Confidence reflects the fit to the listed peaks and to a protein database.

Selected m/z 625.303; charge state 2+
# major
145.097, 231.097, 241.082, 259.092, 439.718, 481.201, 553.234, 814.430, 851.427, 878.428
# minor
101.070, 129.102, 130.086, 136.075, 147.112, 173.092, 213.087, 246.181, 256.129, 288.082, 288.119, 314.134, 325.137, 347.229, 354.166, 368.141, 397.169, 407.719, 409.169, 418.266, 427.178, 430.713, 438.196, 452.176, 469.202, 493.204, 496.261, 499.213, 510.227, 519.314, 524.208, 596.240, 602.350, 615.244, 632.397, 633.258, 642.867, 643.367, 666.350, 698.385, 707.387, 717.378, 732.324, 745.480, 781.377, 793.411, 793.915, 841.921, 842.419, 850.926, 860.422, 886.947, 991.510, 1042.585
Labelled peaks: 129.102 [y1-H2O+] | 130.086 [y1-NH3+] | 145.097 [TA-CO internal] | 147.112 [y1+] | 173.092 [TA internal] | 213.087 [PD internal] | 231.097 [a2+] | 241.082 [b2-H2O+] | 246.181 [y2+] | 259.092 [b2+] | 314.134 [PDT internal] | 354.166 [b3-H2O+] | 407.719 [y8-CH4SO++] | 418.266 [y4+] | 430.713 [y8-H2O++] | 439.718 [y8++] | 496.261 [y9++] | 602.350 [y6-CH4SO+] | 633.258 [PDTM[Oxidation]TA internal] | 666.350 [y6+] | 717.378 [y7-CH4SO+] | 781.377 [y7+] | 814.430 [y8-CH4SO+] | 860.422 [y8-H2O+] | 878.428 [y8+] | 991.510 [y9+]
Call: EELPDTM[Oxidation]TAVK (high, 98%)
Mods: oxidation on M7 | Backbone bonds with an ion: 7 of 10 | Source protein: Transmembrane protein (KIW84_052098, A0A9D4WQU3) | Species: Pisum sativum | Order not fixed by the main ion series: T6-M7, T8-A9

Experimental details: Species of origin: Lathyrus oleraceus. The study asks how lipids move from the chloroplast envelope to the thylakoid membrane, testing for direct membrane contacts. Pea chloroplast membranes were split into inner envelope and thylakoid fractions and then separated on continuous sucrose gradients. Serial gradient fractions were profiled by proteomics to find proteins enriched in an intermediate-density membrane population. Experimental condition: material: chloroplast membrane fraction; extract: sucrose gradient membrane fraction, in-gel tryptic digest. Enzymatic digestion was performed using trypsin. The measurements were made on Orbitrap Eclipse.